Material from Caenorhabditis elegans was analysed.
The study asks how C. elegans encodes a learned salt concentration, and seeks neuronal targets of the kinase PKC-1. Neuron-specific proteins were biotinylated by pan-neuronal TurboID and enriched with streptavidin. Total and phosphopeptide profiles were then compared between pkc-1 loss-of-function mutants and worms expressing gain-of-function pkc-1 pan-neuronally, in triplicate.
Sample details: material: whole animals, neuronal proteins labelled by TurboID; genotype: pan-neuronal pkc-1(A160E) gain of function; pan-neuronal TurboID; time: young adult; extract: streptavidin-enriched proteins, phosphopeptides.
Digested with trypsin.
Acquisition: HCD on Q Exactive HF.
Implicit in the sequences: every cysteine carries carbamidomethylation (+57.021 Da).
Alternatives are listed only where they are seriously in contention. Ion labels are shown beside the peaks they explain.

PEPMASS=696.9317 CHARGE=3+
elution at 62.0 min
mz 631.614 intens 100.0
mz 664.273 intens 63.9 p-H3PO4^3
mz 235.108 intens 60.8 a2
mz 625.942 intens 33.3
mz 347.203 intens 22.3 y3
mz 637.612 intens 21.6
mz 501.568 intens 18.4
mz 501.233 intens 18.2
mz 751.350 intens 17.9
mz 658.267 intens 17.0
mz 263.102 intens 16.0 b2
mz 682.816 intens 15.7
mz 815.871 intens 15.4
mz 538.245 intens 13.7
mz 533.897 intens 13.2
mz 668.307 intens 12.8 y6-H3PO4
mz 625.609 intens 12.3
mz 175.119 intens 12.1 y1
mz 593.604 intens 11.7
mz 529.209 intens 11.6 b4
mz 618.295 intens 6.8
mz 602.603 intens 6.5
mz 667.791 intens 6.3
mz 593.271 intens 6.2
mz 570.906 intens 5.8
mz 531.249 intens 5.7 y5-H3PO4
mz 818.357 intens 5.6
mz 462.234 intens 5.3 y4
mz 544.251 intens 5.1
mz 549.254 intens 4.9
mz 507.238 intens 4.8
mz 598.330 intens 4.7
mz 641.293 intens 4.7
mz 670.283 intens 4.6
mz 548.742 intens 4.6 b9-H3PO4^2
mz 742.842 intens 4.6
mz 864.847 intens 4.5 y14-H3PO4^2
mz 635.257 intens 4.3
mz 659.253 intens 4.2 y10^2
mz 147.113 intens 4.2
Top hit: DFEHENVRS[Phospho]EHS[Phospho]DATR
Est. probability: 99%
Formula: C78H119N27O37P2 | Error: -0.1 ppm | Matched intensity: 37% | Bond coverage: 6 of 15 | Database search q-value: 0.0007 | Source protein: RAVE complex protein Rav1 C-terminal domain-containing protein (rbc-1, A0A4V0IKJ4) | Position in protein: 435-450 | Protein's organism: Caenorhabditis elegans | Observed mass: 2087.773 Da | Order not shown by the fragments: D1-F2, E3-H4, E5-N6, V7-S12, A14-T15